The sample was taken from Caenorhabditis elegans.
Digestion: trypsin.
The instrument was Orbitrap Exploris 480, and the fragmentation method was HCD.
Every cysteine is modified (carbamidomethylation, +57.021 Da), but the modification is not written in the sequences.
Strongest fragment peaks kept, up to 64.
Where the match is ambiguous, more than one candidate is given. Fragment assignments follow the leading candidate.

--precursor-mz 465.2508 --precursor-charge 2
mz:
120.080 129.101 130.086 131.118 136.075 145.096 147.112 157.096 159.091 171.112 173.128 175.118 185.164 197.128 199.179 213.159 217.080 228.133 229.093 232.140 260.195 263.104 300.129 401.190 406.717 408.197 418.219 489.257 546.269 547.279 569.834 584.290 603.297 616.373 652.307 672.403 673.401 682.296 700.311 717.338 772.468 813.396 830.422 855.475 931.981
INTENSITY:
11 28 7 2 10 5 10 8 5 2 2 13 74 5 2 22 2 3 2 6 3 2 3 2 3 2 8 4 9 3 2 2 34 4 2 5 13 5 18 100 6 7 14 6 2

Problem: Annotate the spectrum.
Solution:
159.091	immonium W
175.118	y1
185.164	a2
213.159	b2
228.133	int LN
229.093	int NGG
232.140	y2
300.129	int NGGA
401.190	y3-NH3
418.219	y3
489.257	y4
603.297	y6
700.311	y7-NH3
717.338	y7
813.396	y8-NH3
830.422	y8

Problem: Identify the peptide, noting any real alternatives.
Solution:
* VLNGGAWGR, confident, 99%